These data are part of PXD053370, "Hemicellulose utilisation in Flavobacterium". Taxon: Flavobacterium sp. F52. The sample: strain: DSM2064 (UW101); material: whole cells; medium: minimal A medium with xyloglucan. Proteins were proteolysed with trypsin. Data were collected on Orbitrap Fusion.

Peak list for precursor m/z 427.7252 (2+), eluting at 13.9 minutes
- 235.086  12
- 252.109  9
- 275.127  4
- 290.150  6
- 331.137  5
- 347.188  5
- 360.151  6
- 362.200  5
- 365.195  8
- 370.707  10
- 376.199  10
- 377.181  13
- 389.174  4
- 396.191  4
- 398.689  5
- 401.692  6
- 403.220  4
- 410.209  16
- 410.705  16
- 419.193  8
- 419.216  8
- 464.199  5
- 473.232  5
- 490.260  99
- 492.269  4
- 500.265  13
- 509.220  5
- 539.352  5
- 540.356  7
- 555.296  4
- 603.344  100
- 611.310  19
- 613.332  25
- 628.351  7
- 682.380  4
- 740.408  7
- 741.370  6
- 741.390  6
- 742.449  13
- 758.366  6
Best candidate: NHILSDR (confidence 99%)
PTMs: none
Molecular formula: C35H59N13O12
Matched intensity: 58%
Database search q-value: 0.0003
Precursor neutral mass: 853.436 Da
Identified fragments: 235.086 [b2-NH3], 252.109 [b2], 290.150 [y2], 347.188 [b3-H2O], 360.151 [y3-NH3], 362.200 [y6-NH3++], 365.195 [b3], 370.707 [y6++], 377.181 [y3], 419.216 [precursor-NH3++], 473.232 [y4-NH3], 490.260 [y4], 603.344 [y5], 740.408 [y6]